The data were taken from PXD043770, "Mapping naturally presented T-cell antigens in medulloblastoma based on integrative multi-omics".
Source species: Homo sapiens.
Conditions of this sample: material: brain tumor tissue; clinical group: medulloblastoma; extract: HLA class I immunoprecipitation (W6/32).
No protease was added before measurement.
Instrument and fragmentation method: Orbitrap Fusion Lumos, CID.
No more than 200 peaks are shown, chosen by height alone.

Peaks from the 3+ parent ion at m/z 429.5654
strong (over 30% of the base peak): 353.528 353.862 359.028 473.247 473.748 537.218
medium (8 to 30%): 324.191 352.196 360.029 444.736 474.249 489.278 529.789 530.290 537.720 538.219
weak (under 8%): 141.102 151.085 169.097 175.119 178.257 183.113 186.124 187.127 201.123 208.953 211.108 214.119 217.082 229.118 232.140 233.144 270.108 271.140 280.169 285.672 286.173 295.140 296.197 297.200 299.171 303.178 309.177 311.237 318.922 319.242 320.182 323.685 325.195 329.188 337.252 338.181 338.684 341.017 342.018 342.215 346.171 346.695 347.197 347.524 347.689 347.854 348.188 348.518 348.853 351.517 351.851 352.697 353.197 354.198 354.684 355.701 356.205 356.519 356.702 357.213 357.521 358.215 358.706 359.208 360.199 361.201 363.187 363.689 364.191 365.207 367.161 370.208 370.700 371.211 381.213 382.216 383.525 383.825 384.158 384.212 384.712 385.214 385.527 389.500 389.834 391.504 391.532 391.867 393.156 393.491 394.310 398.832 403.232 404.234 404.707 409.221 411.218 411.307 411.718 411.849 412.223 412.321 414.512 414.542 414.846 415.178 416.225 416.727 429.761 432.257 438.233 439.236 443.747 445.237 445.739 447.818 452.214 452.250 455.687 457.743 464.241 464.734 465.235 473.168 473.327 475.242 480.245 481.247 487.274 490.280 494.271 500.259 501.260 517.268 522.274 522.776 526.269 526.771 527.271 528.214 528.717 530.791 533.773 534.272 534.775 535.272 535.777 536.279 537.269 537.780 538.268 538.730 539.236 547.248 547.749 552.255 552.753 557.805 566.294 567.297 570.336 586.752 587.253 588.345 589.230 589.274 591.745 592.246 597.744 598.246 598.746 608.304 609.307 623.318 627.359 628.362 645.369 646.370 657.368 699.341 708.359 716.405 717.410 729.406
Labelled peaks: 175.119 y1 +R, 403.232 y3 +VE, 280.169 y4²⁺ +R, 323.685 y5²⁺ +S, 352.196 y6²⁺ +G, 416.225 y7²⁺ +Q, 444.736 y8²⁺ +G, 473.247 y9²⁺ +G, 529.789 y10²⁺ +I, 353.528 y10³⁺, 229.118 b2 +EV, 464.241 y9-H2O²⁺, 464.734 y9-NH3²⁺, 211.108 b2-H2O, 324.191 b3-H2O, 381.213 b4-H2O, 438.233 b5-H2O, 566.294 b6-H2O, 623.318 b7-H2O, 201.123 a2, 325.195 b3-H2O M+1, 352.697 y6²⁺ M+1, 353.197 y6²⁺ M+2, 353.862 y10³⁺ M+1, 354.198 y10³⁺ M+2, 382.216 b4-H2O M+1, 404.234 y3 M+1, 416.727 y7²⁺ M+1, 439.236 b5-H2O M+1, 445.237 y8²⁺ M+1, 445.739 y8²⁺ M+2, 465.235 y9-NH3²⁺ M+1, 473.748 y9²⁺ M+1, 474.249 y9²⁺ M+2, 530.290 y10²⁺ M+1, 530.791 y10²⁺ M+2, 567.297 b6-H2O M+1
Assignment: EVIGGQGSRVER, probability 99%
Modified residues: none | Explained intensity: 54% | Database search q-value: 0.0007 | Protein: Copine-9 (CPNE9, Q8IYJ1) | Protein's organism: Homo sapiens | Measured neutral mass: 1285.674 Da